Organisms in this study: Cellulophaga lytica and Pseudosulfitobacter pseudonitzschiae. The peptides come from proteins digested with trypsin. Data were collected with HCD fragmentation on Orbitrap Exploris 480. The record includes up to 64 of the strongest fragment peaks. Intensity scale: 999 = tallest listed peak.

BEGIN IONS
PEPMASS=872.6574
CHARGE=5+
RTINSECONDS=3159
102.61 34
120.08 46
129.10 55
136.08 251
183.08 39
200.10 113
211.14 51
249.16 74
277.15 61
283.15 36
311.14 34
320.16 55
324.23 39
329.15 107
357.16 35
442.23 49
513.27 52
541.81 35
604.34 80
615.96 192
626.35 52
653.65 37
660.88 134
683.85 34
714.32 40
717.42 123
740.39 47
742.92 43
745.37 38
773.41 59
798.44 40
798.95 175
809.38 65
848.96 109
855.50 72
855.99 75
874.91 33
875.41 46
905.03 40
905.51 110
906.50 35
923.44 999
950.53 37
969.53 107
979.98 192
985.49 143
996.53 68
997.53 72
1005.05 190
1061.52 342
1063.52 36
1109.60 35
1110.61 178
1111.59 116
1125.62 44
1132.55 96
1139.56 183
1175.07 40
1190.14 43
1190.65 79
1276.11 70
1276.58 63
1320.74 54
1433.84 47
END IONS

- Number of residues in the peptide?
  Residue count: 38.

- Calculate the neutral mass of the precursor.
  Mass (neutral) 4358.251 Da, computed as (m/z − 1.00728) × 5.

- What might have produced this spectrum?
  #1 AQEIAIENKLPIIYLVDSAGVYLPMQDEIFPDKEHFGR	99%

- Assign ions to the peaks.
  imm(F) at 120.08 | imm(Y) at 136.08 | b2-17 at 183.08 | b2 at 200.10 | internal LP at 211.14 | internal IY-28 at 249.16 | internal IY at 277.15 | internal GVY at 320.16 | internal LPI at 324.23 | b3 at 329.15 | internal PMQ at 357.16 | b4 at 442.23 | b5 at 513.27 | b11(2+) at 604.34 | y15(3+) at 615.96 | b6 at 626.35 | y16(3+) at 653.65 | b12(2+) at 660.88 | internal PMQDEI at 714.32 | b13(2+) at 717.42 | y12(2+) at 745.37 | y6 at 773.41 | b14(2+) at 798.95 | y13(2+) at 809.38 | b15(2+) at 855.50 | y14(2+) at 874.91 | y14(2+) iso1 at 875.41 | b16(2+) at 905.03 | y15(2+) at 923.44 | y16(2+) at 979.98 | y8 at 985.49 | b9 at 997.53 | y17(2+) at 1061.52 | b10 at 1110.61 | y9 at 1132.55 | y19(2+) at 1139.56 | y20(2+) at 1175.07 | b11-17 at 1190.65 | y22(2+) at 1276.11 | b13 at 1433.84